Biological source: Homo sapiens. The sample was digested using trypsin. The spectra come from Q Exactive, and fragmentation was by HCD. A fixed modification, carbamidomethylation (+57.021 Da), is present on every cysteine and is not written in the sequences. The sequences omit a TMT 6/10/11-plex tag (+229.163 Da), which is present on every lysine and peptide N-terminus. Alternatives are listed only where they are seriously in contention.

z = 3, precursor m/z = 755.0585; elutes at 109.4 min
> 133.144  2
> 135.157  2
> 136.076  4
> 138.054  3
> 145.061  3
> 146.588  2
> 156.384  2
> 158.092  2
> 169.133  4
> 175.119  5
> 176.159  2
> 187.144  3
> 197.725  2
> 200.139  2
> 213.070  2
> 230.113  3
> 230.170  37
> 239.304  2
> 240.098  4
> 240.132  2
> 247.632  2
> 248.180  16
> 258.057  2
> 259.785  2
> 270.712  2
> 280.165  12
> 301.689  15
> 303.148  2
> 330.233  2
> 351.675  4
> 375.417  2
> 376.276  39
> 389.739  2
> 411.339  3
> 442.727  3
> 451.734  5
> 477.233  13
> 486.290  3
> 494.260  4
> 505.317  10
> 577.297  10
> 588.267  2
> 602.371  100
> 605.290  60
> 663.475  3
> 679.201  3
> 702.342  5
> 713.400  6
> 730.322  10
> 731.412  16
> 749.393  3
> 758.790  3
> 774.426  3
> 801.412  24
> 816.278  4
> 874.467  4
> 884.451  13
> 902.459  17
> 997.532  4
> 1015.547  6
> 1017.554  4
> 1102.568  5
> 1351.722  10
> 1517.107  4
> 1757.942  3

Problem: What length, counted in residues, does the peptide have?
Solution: 17 residues in total.

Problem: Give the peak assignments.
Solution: SG internal (145.06) | TQ internal (230.11) | intact tag (230.17) | y3++ (301.69) | y1 (376.28) | b2 (477.23) | y2 (505.32) | a3 (577.30) | b3-NH3 (588.27) | y3 (602.37) | b3 (605.29) | b4 (702.34) | y4-H2O (713.40) | y4 (731.41) | precursor-NH3+++ (749.39) | b5 (801.41) | a6 (874.47) | b6-H2O (884.45) | b6 (902.46) | b7-H2O (997.53) | b7 (1015.55) | b8 (1102.57)

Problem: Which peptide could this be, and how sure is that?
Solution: SCQPVTLSGSGTQEPEK (prob. 99%)